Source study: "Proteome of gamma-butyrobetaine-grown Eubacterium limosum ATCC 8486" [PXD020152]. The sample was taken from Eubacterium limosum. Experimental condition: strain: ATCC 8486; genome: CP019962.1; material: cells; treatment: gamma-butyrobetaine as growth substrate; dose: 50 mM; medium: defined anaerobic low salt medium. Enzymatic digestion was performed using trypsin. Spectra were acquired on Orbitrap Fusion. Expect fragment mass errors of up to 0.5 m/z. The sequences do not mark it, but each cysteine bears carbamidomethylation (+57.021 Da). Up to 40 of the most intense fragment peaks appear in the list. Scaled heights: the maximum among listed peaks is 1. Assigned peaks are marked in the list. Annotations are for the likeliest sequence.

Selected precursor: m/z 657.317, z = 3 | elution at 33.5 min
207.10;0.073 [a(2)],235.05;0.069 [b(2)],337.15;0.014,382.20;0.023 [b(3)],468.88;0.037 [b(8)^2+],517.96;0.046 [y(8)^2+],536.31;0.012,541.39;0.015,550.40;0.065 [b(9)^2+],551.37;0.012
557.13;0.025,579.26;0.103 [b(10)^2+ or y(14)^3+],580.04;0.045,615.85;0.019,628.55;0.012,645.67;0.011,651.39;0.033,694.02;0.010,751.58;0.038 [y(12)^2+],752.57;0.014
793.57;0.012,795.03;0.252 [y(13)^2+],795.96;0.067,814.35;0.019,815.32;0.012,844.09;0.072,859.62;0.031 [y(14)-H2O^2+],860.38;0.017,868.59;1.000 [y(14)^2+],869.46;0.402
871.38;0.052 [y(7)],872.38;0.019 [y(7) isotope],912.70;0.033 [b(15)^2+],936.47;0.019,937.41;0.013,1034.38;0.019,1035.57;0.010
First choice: SFFSDRPVYGYDEFIK, confident
PTMs: none | Molecular formula: C94H128N20O27 | Calculated mass: 1968.9258 Da | Matched intensity: 68% | Bond coverage: 6 of 15 | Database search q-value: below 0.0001 | Neutral mass: 1968.929 Da | Order taken from the database: S1-F2, D5-V8, G10-I15